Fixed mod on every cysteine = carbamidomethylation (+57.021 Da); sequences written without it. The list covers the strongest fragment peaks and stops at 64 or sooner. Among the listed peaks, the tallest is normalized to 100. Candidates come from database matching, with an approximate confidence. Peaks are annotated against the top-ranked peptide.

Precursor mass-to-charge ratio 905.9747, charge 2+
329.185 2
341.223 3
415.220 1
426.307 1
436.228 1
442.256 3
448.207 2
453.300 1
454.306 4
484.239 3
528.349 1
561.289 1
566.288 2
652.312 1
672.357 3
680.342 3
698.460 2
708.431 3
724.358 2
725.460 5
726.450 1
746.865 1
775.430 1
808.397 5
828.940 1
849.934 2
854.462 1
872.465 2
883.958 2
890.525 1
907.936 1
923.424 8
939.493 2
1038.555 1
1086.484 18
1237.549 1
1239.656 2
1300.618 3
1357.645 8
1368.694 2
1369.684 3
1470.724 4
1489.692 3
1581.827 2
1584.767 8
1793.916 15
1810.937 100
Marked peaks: y4+ at 566.29, y5+ +N at 680.34, y6+ +Q at 808.40, y7+ +D at 923.42, y8+ +Y at 1086.48, y9+ +K(+86.04) at 1300.62, y10+ +G at 1357.65, y11+ +L at 1470.72, y12+ +N at 1584.77, b3+ +ILN at 341.22, b4+ +L at 454.31, b6+ +GK(+86.04) at 725.46, b6-NH3+ at 708.43, a4+ at 426.31, parent+ at 1810.94
Putative IDs:
1. ILNLGK(+86.04)YDQNYDIR (90%)
Molecular formula: C81H127N21O26
Share of listed intensity explained: 72%
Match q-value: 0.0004
From protein: AP-3 complex subunit beta-1 (Ap3b1, Q9Z1T1)
Termini: one end was not made by the enzyme
Order taken from the database: Y11-R14

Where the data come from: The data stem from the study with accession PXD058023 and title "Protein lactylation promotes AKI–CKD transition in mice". Taxonomy: Mus musculus. Recorded for this sample: material: kidney. Digestion of the proteins employed trypsin. Mass spectrometer used: timsTOF Pro. The peak lists were processed by MaxQuant, which moves fragments of known charge to their 1+ m/z.